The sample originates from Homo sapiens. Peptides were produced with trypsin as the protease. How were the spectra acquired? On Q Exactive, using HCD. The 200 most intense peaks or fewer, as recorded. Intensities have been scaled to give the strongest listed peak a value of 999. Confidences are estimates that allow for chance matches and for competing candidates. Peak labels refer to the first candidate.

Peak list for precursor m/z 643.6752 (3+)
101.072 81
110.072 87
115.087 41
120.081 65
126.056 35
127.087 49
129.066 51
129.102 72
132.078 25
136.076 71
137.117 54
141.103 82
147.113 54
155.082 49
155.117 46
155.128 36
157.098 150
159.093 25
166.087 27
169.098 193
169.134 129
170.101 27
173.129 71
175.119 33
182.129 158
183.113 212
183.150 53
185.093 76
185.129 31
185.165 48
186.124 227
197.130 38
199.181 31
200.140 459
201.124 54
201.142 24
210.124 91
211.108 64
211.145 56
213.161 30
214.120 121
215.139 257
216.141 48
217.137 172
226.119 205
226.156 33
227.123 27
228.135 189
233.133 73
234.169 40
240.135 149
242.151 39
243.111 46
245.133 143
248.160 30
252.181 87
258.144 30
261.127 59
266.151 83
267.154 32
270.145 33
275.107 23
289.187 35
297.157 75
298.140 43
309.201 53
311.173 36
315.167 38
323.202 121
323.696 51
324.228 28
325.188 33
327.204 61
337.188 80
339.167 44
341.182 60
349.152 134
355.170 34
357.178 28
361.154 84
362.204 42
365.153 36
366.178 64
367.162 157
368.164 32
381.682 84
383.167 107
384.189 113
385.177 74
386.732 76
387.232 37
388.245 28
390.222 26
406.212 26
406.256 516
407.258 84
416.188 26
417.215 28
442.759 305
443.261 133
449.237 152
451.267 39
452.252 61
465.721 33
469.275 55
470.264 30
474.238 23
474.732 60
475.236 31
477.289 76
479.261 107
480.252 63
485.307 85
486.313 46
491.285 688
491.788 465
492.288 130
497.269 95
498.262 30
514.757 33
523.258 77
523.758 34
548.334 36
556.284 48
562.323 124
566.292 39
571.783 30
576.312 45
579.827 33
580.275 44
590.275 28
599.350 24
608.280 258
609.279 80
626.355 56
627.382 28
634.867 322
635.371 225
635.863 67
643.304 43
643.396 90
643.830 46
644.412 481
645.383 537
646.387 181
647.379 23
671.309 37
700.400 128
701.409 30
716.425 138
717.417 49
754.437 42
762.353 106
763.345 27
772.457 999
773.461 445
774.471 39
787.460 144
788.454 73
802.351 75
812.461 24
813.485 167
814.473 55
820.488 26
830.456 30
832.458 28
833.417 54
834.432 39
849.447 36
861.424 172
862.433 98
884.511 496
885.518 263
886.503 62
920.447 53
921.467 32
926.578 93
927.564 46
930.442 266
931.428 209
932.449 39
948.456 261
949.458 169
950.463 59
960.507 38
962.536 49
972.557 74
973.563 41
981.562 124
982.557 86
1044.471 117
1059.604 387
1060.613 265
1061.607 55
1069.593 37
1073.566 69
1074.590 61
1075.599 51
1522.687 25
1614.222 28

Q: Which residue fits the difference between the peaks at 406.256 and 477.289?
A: Subtraction gives 71.033, which matches the residue mass of alanine (A) (71.037).

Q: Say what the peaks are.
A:
  101.072 Q immonium
  110.072 H immonium
  137.117 y1-H2O+
  155.128 y1+
  226.119 int APG
  227.123 int APG iso1
  234.169 y2-H2O+
  240.135 int PAA
  252.181 y2+
  266.151 int PPA
  267.154 int PPA iso1
  297.157 int AAPG
  309.201 y3+
  311.173 int AAPA
  337.188 int PPAA
  341.182 int PGVS
  355.170 a4+
  381.682 b8++
  383.167 b4+
  388.245 y4-H2O+
  406.256 y4+
  407.258 y4+ iso1
  442.759 y10++
  443.261 y10++ iso1
  465.721 b10-H2O++
  474.732 b10++
  475.236 b10++ iso1
  477.289 y5+
  479.261 int PQPGV
  491.285 y11++
  491.788 y11++ iso1
  492.288 y11++ iso2
  523.258 b11++
  523.758 b11++ iso1
  548.334 y6+
  566.292 int PQPGVS
  571.783 b12++
  590.275 b6-H2O+
  608.280 b6+
  609.279 b6+ iso1
  645.383 y7+
  646.387 y7+ iso1
  716.425 y8+
  762.353 b8+
  787.460 y9+
  861.424 b9+
  862.433 b9+ iso1
  884.511 y10+
  885.518 y10+ iso1
  930.442 b10-H2O+
  931.428 b10-NH3+
  948.456 b10+
  949.458 b10+ iso1
  950.463 b10+ iso2
  981.562 y11+
  982.557 y11+ iso1

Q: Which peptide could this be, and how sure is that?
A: {"GSTHPQPGVSPPAAPAAPGPK[+8.0142]": 0.99}

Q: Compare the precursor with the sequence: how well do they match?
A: Against the calculated m/z of 643.6738, the error is +2.2 ppm.

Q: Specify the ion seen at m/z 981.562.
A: Assignment for m/z 981.562: y11+, i.e. the last 11 residues (PPAAPAAPGPK), charge 1+.

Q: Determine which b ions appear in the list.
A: b4, b6, b8, b9, b10, b11 and b12.